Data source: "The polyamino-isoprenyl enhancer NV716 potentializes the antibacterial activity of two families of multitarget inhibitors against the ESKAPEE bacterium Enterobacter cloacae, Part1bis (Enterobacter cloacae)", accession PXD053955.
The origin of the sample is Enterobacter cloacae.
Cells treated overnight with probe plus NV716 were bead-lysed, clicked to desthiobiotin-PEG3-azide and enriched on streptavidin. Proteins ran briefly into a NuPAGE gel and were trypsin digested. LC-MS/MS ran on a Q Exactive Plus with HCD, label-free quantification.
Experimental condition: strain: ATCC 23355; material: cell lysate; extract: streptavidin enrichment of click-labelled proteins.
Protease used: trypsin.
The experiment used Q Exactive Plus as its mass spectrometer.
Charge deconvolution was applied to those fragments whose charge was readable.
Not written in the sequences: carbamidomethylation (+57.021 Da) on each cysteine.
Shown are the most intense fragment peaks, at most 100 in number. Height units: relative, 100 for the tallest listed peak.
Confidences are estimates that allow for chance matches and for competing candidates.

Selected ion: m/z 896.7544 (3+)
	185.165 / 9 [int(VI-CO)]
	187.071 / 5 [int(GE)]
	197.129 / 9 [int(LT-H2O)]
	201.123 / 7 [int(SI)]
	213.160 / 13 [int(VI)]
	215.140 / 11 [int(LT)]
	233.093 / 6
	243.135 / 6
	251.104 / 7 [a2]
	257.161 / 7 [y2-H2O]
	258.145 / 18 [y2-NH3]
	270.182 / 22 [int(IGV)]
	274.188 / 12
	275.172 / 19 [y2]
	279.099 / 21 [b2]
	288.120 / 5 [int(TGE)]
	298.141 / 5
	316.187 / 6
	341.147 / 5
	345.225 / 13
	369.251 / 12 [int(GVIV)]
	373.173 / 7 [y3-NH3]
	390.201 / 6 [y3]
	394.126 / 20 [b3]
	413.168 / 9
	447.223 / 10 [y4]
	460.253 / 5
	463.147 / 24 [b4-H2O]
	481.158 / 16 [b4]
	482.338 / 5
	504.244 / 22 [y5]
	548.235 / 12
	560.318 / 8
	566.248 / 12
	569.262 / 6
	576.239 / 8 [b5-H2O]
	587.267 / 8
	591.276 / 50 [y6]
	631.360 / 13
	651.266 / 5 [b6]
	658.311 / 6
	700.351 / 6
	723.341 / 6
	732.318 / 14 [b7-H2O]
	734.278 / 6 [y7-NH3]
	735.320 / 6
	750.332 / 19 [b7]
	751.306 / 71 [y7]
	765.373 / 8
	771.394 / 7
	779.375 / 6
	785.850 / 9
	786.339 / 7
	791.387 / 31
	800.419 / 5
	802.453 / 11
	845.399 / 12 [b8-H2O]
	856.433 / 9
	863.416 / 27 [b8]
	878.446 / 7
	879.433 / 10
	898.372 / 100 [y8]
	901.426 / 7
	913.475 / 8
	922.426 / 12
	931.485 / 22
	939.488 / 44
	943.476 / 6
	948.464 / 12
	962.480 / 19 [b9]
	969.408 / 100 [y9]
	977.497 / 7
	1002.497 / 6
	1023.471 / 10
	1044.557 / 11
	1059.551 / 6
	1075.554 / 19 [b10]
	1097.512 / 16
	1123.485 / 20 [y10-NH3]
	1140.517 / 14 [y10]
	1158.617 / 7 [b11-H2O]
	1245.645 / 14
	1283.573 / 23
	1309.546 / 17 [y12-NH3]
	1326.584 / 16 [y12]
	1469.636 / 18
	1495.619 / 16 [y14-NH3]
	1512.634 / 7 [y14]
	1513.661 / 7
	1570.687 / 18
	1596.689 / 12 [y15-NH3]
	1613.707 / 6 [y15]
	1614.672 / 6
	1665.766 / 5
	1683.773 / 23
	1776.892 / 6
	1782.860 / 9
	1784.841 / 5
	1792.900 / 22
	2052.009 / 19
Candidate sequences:
1) YDDSIGVIVLTGEGEK(carb)AFCSGGDQK, fairly confident, 90%
Modified residues: carbamylation on K16
Molecular formula: C114H178N30O43S
Calculated mass: 2687.2385 Da
Precursor mass error: +1.1 ppm
Matched intensity: 58%
Cleavages seen: 19 of 24
Source protein: 1,4-dihydroxy-2-naphthoyl-CoA synthase (menB, A0A7H8UEQ3)
Residues: 65-89
Measured neutral mass: 2687.241 Da
Order not shown by the fragments: Y1-D2, I5-G6, G12-E13, G14-E15, Q24-K25